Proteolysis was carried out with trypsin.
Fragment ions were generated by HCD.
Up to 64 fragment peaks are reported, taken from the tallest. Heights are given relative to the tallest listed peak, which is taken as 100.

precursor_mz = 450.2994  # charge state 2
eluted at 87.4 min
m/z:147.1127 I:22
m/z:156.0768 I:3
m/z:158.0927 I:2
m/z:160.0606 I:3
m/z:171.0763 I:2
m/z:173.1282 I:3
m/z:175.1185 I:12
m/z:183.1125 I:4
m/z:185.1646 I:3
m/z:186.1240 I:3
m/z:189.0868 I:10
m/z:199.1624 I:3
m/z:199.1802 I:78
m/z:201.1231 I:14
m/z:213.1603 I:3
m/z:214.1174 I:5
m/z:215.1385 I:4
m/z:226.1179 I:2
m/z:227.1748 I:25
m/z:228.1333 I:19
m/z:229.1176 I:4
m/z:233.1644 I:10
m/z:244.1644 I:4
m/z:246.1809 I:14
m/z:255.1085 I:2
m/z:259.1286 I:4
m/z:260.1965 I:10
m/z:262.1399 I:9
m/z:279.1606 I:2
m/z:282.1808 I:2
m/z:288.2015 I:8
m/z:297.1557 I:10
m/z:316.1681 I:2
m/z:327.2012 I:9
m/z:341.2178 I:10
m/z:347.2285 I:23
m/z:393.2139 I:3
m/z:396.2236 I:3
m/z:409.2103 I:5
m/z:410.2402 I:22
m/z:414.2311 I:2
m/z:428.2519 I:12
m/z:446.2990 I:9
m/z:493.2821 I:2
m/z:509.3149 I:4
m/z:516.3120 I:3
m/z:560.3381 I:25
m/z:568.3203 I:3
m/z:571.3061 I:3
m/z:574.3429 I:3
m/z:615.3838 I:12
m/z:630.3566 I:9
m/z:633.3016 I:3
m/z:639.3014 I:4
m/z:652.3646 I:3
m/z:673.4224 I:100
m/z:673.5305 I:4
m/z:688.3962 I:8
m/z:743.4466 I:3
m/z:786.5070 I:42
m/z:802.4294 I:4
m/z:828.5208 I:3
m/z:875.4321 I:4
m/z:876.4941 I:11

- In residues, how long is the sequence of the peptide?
  It contains 8 residues.

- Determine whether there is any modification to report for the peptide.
  No modifications to list.

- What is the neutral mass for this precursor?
  Neutral mass = 2 × (m/z − 1.00728) = 898.584 Da.

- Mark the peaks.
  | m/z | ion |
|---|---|
| 147.1127 | y1 +K |
| 246.1809 | y2 +V |
| 347.2285 | y3 +T |
| 446.2990 | y4 +V |
| 560.3381 | y5 +N |
| 673.4224 | y6 +L |
| 786.5070 | y7 +L |
| 227.1748 | b2 +IL |
| 215.1385 | y4-NH3^2 |
| 199.1802 | a2 |
| 173.1282 | int. VT-CO |
| 183.1125 | int. VT-H2O |
| 186.1240 | int. NV-CO |
| 201.1231 | int. VT |
| 214.1174 | int. NV |
| 228.1333 | int. LN |
| 327.2012 | int. LNV |
| 341.2178 | int. LLN |
| 414.2311 | int. NVTV |
| 428.2519 | int. LNVT |

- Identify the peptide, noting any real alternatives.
  - ILLNVTVK [very strong, 99%]